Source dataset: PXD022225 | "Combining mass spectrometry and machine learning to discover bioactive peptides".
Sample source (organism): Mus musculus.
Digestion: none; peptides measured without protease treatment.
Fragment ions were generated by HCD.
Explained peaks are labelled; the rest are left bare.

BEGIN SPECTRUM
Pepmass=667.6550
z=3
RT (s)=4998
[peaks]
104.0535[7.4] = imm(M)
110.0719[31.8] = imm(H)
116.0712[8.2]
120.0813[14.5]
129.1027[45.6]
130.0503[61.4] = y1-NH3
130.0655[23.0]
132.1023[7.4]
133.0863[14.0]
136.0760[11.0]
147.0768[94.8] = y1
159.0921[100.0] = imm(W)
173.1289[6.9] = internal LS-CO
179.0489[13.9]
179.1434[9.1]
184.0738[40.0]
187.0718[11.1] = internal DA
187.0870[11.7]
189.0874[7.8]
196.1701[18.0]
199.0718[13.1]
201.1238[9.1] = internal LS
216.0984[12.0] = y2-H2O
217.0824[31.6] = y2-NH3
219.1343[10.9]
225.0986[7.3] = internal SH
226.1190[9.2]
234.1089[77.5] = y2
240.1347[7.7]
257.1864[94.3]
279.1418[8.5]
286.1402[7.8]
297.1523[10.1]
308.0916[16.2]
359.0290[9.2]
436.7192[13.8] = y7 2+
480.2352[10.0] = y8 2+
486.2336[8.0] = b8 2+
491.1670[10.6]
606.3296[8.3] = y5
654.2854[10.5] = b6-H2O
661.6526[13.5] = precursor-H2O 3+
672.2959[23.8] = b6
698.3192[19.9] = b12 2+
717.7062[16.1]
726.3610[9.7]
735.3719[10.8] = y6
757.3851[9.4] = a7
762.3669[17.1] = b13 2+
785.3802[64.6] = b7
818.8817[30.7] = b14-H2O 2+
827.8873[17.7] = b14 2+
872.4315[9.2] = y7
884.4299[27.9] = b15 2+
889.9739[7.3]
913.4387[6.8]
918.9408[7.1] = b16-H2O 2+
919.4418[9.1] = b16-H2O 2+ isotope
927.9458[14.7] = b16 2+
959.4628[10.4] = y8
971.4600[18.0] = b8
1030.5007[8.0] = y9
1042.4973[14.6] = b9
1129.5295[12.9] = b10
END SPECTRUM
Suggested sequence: (ac)-ADRDATLWASHEKMLSQ - 99%
Modified residues: acetylation on the N-terminus; Chemical formula: C85H133N25O29S; Precursor mass error: +0.5 ppm; Matched intensity: 65%; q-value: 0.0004; Organism: Mus musculus; Stretches of unproven order: A1-T6